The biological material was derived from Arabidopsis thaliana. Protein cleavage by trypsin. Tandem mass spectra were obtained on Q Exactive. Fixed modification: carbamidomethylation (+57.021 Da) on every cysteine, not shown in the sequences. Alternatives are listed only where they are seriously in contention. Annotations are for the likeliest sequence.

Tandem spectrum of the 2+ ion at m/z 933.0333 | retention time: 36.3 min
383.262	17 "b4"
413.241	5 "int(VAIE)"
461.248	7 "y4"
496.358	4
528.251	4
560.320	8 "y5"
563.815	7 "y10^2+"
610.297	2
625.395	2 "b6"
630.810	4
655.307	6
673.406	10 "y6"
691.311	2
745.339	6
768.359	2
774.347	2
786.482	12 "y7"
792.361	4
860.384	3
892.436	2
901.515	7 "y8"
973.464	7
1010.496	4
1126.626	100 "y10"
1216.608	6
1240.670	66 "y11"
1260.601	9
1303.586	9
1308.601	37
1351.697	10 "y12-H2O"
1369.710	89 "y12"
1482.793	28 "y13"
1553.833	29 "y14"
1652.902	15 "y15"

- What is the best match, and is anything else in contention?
  #1 VIVAIENPQDIIVQSAR: confident, 99%

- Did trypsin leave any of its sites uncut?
  No missed sites.

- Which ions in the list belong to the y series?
  y4, y5, y6, y7, y8, y10, y11, y12, y13, y14 and y15.

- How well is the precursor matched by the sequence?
  Calc. m/z 933.0282, error +5.5 ppm.